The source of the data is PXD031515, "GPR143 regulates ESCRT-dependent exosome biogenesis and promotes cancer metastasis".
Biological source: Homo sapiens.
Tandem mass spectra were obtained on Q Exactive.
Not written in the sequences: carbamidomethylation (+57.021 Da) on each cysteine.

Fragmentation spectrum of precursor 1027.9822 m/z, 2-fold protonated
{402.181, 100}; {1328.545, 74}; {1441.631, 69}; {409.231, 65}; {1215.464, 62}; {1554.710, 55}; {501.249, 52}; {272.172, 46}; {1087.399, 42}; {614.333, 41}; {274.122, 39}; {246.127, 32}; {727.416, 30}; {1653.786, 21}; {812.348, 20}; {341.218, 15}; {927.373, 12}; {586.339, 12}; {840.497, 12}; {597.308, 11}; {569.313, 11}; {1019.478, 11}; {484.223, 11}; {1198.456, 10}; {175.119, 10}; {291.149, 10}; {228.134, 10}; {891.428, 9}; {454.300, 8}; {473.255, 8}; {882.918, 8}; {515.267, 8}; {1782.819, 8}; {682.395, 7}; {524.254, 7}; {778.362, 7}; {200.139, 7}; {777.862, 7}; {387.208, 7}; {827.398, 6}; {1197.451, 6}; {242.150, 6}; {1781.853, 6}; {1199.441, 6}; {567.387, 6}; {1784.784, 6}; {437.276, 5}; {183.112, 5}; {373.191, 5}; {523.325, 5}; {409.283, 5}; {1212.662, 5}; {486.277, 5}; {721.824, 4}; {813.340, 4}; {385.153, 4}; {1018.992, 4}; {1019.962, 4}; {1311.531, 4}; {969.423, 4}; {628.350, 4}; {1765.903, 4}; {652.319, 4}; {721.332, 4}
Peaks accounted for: 402.18 b3 | 1328.55 y10 | 1441.63 y11 | 409.23 y3 | 1215.46 y9 | 1554.71 y12 | 501.25 b4 | 272.17 y2 | 1087.40 y8 | 614.33 b5 | 274.12 b2 | 246.13 a2 | 727.42 b6 | 1653.79 y13 | 812.35 y6 | 341.22 int. LQV | 927.37 y7 | 586.34 a5 | 840.50 b7 | 597.31 b5-NH3 | 1019.48 p-NH3 2+ | 484.22 b4-NH3 | 175.12 y1 | 228.13 int. QV | 891.43 y14 2+ | 454.30 int. LQVL | 473.26 a4 | 882.92 y14-NH3 2+ | 515.27 int. LLQC | 524.25 y4 | 778.36 y12 2+ isotope | 200.14 int. QV-CO | 777.86 y12 2+ | 827.40 y13 2+ | 1197.45 y9-H2O | 242.15 int. LQ | 1781.85 y14 | 813.34 y6 isotope | 385.15 b3-NH3 | 1019.96 p-NH3 2+ isotope | 1311.53 y10-NH3 | 652.32 y5
Sequence: CLQVLLLQCDCQDHPR
Probability: 99%
PTMs: only the fixed ones
Chemical formula: C84H139N27O27S3
Monoisotopic mass: 2053.9496 Da
Share of listed intensity explained: 88%
Species: Homo sapiens
Precursor neutral mass: 2053.950 Da
Residues whose order the peaks leave open: C1-L2